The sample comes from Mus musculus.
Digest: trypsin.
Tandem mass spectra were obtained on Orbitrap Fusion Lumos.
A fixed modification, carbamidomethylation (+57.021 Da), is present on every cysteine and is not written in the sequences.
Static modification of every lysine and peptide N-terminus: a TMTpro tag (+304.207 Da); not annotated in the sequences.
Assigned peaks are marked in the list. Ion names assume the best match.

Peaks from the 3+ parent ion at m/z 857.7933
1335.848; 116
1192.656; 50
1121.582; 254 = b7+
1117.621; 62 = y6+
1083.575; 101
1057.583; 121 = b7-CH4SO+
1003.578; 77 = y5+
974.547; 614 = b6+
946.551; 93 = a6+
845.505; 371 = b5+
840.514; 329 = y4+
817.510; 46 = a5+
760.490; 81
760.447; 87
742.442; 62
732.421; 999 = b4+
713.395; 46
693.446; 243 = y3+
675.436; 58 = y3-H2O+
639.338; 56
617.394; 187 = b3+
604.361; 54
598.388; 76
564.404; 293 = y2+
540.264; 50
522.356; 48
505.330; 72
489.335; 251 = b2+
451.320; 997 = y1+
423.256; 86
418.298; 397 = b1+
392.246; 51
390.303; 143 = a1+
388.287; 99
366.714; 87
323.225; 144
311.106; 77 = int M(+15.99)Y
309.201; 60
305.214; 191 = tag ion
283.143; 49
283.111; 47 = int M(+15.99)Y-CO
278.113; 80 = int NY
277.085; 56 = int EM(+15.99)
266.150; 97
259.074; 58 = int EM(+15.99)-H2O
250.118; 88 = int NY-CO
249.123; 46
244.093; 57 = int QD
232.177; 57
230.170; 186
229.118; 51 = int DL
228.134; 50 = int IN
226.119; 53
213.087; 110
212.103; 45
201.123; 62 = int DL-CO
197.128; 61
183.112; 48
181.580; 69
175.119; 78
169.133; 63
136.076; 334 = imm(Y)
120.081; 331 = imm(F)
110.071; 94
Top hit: IAQDLEM(+15.99)YGINYFEIK, confident
Mods: oxidation on M7 | Chemical formula: C106[13C]14H185N21[15N]4O34S | Error: -0.3 ppm | Bonds covered: 13 of 15 | Protein match: Ezrin (Ezr, P26040) | Taxon: Mus musculus | Measured neutral mass: 2570.358 Da